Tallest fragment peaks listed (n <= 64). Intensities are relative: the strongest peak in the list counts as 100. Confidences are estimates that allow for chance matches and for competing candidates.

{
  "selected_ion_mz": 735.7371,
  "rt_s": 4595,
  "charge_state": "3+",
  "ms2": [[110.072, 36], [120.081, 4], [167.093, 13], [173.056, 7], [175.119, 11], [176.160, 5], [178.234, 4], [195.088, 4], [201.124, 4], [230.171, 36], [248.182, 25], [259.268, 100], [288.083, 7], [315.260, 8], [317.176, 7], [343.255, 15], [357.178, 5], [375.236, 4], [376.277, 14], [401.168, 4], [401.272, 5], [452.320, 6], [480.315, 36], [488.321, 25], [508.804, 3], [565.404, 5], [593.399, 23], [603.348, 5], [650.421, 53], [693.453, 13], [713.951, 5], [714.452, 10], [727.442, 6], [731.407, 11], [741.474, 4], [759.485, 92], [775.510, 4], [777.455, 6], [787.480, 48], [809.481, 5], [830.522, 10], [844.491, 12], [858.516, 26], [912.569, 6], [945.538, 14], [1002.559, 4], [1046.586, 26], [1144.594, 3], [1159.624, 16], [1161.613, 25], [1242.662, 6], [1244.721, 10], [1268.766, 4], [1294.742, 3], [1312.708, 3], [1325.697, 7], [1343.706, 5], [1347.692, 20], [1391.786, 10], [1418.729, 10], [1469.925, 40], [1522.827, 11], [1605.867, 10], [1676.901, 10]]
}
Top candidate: [+229.1629]-LHLGHAWDTTLQDIVTR (99%)
Modifications: a TMT 6/10/11-plex tag on the N-terminus | Monoisotopic mass: 2204.1905 Da | Explained intensity: 63% | Bonds covered: 15 of 16 | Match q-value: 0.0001 | Protein: Valine--tRNA ligase (valS, Q05873) | Taxon: Bacillus subtilis | Stretches of unproven order: V15-T16
Annotated peaks:
175.12: y1
375.24: y3
488.32: y4
603.35: y5
731.41: y6
844.49: y7
945.54: y8
1046.59: y9
1161.61: y10
1347.69: y11
1418.73: y12
343.26: b1
480.32: b2
593.40: b3
650.42: b4
787.48: b5
858.52: b6
1159.62: b8
1144.59: y10-NH3
1242.66: b9-H2O
1343.71: b10-H2O
315.26: a1
452.32: a2
565.40: a3
759.49: a5
830.52: a6
167.09: int. GH-CO
195.09: int. GH
201.12: int. VT
357.18: int. LQD
110.07: H immonium
230.17: whole tag

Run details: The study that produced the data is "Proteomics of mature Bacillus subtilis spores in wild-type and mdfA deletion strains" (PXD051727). This one is from Bacillus subtilis PY79. The study asks how metabolic differentiation during sporulation, which depends on the mdfA (yjbA) gene, affects the proteome of mature Bacillus subtilis spores. Wild-type and mdfA deletion spores were labelled with two TMT10plex tags (129C and 130N), combined, and split into eight high-pH reversed-phase fractions. The sample: strain: PY79; material: mature spores; extract: high pH reversed-phase peptide fraction; fraction: 6. Proteins were subjected to digestion with trypsin. MS/MS acquired on Orbitrap Fusion.